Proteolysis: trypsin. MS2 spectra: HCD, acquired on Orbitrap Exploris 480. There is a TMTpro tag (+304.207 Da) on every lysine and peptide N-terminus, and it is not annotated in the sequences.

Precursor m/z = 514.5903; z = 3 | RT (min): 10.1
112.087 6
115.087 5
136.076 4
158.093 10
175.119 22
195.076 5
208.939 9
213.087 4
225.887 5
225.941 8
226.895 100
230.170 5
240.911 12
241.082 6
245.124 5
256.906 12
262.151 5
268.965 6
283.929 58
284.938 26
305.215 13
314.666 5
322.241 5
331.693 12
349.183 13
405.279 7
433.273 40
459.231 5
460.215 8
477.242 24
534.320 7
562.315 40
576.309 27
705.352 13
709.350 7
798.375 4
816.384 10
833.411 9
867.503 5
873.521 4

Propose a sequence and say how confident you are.
QEM[+15.9949]QEVQSSR
How sure: 99%

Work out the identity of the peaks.
112.087: Imm-R-NH3
158.093: y1-NH3
175.119: y1
245.124: y2-NH3
262.151: y2
305.215: tag ion
349.183: y3
405.279: a1
433.273: b1
459.231: y4-H2O
460.215: y4-NH3
477.242: y4
534.320: a2
562.315: b2
576.309: y5
705.352: y6
709.350: b3
816.384: y7-NH3
833.411: y7

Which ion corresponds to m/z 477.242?
Ion y4 is the peak at m/z 477.242: the last 4 residues (QSSR), charge 1+.

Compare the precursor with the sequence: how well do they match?
A theoretical m/z of 514.5898 puts the error at +0.9 ppm.

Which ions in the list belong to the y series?
y1, y2, y3, y4, y5, y6 and y7.